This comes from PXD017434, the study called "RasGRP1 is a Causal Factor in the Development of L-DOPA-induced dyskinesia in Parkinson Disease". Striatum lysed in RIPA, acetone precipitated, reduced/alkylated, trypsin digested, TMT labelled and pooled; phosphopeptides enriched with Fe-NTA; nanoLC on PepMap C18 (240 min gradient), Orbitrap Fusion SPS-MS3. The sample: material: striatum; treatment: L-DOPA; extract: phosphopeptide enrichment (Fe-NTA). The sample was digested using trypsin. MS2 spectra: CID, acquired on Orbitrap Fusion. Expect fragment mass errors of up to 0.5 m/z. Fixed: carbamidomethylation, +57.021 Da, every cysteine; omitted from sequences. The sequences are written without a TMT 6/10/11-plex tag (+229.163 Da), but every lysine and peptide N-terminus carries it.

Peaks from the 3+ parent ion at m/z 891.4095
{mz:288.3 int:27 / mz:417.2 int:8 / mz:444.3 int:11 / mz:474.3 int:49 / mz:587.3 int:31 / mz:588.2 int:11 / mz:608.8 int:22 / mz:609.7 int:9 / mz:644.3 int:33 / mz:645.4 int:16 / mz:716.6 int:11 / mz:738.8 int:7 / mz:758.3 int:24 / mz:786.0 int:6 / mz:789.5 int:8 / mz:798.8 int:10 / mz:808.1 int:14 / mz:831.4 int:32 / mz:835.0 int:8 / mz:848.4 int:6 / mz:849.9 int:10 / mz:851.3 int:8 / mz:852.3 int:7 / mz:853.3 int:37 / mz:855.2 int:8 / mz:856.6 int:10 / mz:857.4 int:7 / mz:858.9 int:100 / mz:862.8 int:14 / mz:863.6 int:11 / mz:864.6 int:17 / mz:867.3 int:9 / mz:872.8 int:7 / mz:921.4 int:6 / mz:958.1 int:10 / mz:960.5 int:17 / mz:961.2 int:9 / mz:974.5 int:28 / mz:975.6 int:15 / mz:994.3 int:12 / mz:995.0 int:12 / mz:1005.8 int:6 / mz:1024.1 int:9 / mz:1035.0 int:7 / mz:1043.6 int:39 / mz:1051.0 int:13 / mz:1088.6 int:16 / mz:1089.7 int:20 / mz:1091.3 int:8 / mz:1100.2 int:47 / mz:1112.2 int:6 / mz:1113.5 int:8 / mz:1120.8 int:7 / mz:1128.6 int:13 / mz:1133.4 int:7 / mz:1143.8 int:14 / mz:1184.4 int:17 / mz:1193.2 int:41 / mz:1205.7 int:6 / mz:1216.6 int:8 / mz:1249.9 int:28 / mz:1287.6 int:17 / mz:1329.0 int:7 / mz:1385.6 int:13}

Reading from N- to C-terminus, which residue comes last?
R = arginine.

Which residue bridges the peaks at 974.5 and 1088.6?
Peak-to-peak difference 114.1; matches asparagine (N), residue mass 114.0.

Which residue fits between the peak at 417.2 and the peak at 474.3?
The gap is 57.1, which matches glycine (G), residue mass 57.0.

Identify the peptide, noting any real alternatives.
- TISNLSENQAS[Phospho]EEEDELGELR 0.99

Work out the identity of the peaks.
y2 288.3, y3 417.2, b2 444.3, y4 474.3, y5 587.3, y5 isotope 588.2, b9^2+ 608.8, b10^2+ 644.3, b5 758.3, b13-H3PO4^2+ 808.1, y7 831.4, y14^2+ 849.9, prec-H3PO4^3+ 858.9, b14^2+ 921.4, y16^2+ 958.1, y8 960.5, b7 974.5, b7 isotope 975.6, b16-H3PO4^2+ 994.3, b16^2+ 1043.6, b17-H3PO4^2+ 1051.0, b8 1088.6, b17^2+ 1100.2, b18^2+ 1128.6, b19^2+ 1193.2, b9 1216.6, b20^2+ 1249.9, b10 or y11-H3PO4 1287.6, y11 1385.6